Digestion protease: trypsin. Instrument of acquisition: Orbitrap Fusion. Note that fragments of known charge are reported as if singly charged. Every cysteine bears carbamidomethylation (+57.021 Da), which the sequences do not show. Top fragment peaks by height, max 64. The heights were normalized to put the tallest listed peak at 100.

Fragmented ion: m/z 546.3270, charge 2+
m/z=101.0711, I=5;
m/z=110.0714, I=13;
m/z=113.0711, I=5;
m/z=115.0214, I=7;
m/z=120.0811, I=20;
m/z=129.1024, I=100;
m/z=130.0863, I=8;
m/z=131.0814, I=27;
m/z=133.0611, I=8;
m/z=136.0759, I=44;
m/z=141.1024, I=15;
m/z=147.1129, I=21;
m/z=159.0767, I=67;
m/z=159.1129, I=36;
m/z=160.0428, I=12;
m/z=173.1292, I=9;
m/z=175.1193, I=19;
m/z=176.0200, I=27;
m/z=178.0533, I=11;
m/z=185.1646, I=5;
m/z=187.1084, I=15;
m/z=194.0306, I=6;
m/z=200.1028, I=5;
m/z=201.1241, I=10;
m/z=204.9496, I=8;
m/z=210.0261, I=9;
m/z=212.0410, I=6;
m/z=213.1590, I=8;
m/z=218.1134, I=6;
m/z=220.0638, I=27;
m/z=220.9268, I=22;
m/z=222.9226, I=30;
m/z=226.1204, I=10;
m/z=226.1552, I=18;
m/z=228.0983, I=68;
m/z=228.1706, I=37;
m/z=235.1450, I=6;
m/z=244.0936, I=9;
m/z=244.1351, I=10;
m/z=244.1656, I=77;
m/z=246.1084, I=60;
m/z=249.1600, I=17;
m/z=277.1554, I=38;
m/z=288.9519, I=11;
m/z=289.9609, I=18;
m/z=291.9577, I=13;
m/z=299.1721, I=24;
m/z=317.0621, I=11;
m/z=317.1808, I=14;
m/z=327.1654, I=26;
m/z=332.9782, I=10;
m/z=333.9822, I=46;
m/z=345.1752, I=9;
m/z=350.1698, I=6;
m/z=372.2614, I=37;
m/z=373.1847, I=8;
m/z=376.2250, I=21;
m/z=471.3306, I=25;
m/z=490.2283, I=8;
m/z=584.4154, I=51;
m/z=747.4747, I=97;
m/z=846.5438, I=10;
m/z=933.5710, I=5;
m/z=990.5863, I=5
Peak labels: 129.1024 y(1)-18; 130.0863 y(1)-17; 131.0814 a(2); 136.0759 immonium Y; 147.1129 y(1); 159.0767 b(2); 159.1129 internal SV-28; 185.1646 internal IV-28; 187.1084 internal SV; 213.1590 internal IV; 218.1134 a(3); 226.1552 y(2)-18; 228.0983 b(3)-18; 228.1706 internal VK; 244.1656 y(2); 246.1084 b(3); 249.1600 internal YI-28; 277.1554 internal YI; 317.1808 a(4); 327.1654 b(4)-18; 345.1752 b(4); 350.1698 internal SVY; 372.2614 y(3); 376.2250 internal VYI; 471.3306 y(4); 490.2283 b(5)-18; 584.4154 y(5); 747.4747 y(6); 846.5438 y(7); 933.5710 y(8); 990.5863 y(9)
First choice: TGSVYIVKPK (0.99)
Chemical formula: C51H86N12O14; Theoretical neutral mass: 1090.6386 Da; Precursor mass error: +0.7 ppm; Explained intensity: 68%; Observed mass: 1090.639 Da; Order not shown by the fragments: none